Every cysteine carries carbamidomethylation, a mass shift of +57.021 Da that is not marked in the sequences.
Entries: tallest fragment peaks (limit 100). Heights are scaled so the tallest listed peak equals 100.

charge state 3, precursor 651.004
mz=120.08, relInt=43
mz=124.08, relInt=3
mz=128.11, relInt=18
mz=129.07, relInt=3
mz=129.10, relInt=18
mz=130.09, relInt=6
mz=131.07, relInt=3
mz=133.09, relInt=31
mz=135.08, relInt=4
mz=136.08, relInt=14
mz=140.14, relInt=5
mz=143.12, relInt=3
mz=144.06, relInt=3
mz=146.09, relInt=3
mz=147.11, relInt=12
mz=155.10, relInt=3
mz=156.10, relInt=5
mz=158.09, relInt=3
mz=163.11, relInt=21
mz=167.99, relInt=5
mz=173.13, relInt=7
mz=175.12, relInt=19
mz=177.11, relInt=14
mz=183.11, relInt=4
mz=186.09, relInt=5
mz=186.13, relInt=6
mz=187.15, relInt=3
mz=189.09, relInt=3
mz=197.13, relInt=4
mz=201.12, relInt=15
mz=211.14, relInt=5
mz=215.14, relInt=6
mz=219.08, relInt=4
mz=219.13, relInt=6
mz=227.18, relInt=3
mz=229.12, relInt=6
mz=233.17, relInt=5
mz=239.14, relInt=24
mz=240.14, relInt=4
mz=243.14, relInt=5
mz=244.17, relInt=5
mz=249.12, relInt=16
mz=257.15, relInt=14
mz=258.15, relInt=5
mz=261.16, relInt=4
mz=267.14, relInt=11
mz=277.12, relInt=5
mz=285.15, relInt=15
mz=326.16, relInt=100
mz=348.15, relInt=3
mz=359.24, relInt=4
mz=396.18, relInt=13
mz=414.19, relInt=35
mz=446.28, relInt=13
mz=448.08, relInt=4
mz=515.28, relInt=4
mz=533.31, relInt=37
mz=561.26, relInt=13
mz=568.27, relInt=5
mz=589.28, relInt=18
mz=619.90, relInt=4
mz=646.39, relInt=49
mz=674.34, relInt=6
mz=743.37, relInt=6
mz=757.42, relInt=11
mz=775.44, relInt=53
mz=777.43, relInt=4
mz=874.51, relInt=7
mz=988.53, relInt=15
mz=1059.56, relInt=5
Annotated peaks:
175.12  y1 +R
359.24  y3 +LA
446.28  y4 +S
533.31  y5 +S
646.39  y6 +L
775.44  y7 +E
874.51  y8 +V
988.53  y9 +N
285.15  b2 +(+42.01)-EL
414.19  b3 +E
561.26  b4 +F
674.34  b5 +L
158.09  y1-NH3
757.42  y7-H2O
267.14  b2-H2O
396.18  b3-H2O
743.37  b6-H2O
144.06  a1
257.15  a2
173.13  int. LS-CO
183.11  int. LS-H2O
186.09  int. AN
201.12  int. LS
215.14  int. LE-CO
219.08  int. SM
229.12  int. VE
233.17  int. FL-CO
243.14  int. LE
249.12  int. EF-CO
261.16  int. FL
277.12  int. EF
120.08  imm. F
Hits: {"(+42.01)-ELEFLSMANVELSSLAR": 0.85}
Mods: acetylation on the N-terminus | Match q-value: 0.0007 | Observed mass: 1949.990 Da | Order not shown by the fragments: E1-L2, S6-A8, L15-A16

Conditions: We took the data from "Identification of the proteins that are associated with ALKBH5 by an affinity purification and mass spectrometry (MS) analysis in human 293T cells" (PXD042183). The material is from Homo sapiens. Sample conditions: strain: HEK293T; material: nuclear extract; genotype: overexpression of HA-tagged ALKBH5; treatment: anti-HA affinity purification (bait HA-ALKBH5); medium: DMEM with 10% fetal bovine serum; extract: anti-HA immunoprecipitate, in-gel. Peptides were produced with trypsin as the protease. Note that the data were acquired on Q Exactive with HCD fragmentation.